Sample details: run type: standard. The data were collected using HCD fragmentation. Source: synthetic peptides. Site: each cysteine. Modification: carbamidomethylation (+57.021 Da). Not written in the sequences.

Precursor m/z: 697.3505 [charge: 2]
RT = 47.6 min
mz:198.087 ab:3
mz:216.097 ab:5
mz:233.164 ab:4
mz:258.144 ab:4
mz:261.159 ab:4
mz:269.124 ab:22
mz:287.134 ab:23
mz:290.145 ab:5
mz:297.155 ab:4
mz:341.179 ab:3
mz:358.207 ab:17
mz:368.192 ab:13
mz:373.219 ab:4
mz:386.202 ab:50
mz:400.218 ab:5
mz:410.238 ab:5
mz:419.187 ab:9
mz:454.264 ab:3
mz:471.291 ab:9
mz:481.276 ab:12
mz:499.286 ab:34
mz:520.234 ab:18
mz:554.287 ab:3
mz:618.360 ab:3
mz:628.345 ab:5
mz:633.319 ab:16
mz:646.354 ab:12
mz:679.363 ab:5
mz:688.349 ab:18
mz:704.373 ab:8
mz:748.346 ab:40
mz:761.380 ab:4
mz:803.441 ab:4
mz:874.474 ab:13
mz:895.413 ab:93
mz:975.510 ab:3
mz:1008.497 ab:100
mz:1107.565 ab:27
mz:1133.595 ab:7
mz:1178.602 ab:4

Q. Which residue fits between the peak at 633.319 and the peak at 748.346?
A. Peak-to-peak difference 115.027; matches aspartate (D), residue mass 115.027.

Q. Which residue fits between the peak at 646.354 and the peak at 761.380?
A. That is a gap of 115.026, so it matches aspartate (D) (residue mass 115.027).

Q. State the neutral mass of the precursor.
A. The expression (m/z − 1.00728) × 2 evaluates to 1392.686 Da.

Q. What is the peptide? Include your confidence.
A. GASAVLFDITEDR
P(correct): 99%
Lower-ranked matches: n/a

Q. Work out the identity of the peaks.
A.
| m/z | ion |
|---|---|
| 1008.497 | y8 |
| 895.413 | y7 |
| 386.202 | b5 |
| 748.346 | y6 |
| 499.286 | b6 |
| 1107.565 | y9 |
| 287.134 | b4 |
| 269.124 | b4-H2O |
| 688.349 | parent-H2O++ |
| 520.234 | y4 |
| 358.207 | a5 |
| 633.319 | y5 |
| 368.192 | b5-H2O |
| 646.354 | b7 |
| 481.276 | b6-H2O |
| 471.291 | a6 |
| 419.187 | y3 |
| 290.145 | y2 |
| 216.097 | b3 |
| 628.345 | b7-H2O |
| 761.380 | b8 |
| 258.144 | int SAV |
| 1178.602 | y10 |
| 233.164 | int LF-CO |
| 261.159 | int LF |
| 198.087 | b3-H2O |
| 618.360 | a7 |
| 554.287 | y9++ |
| 975.510 | b10 |